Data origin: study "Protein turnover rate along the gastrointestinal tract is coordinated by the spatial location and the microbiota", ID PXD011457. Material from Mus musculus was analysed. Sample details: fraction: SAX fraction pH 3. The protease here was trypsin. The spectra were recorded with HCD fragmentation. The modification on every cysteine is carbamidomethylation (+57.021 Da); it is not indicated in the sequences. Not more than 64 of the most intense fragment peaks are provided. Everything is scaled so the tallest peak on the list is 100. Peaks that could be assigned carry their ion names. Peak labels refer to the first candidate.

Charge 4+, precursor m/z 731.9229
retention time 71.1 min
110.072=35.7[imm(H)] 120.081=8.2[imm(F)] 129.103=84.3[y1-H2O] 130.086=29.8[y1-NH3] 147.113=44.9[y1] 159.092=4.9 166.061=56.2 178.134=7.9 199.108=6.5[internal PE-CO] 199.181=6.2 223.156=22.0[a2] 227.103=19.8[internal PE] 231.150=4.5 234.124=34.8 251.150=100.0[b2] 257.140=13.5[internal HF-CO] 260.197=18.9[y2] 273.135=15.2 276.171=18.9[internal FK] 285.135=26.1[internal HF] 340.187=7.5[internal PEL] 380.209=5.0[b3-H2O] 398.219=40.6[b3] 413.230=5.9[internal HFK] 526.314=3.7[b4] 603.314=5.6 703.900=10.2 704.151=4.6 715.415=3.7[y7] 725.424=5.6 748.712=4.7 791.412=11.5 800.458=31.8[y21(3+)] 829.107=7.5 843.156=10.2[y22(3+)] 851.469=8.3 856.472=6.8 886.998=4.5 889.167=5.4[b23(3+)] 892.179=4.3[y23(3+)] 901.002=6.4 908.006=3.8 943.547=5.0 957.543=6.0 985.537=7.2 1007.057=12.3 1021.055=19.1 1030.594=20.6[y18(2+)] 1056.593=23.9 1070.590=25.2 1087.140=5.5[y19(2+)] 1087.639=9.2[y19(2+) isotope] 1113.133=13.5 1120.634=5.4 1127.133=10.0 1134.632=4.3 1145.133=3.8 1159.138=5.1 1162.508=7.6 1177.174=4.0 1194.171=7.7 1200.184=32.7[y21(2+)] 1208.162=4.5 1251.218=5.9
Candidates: {"IHFKPELPPERNQLIQRLPMGAVIK": 0.90}
Mass error: +1.5 ppm
Matched intensity: 62%
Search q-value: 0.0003
Source protein: Amine oxidase [flavin-containing] A (Maoa, Q64133)
Residues the ladder does not order: I1-H2, P5-E6, P8-L18, P19-V23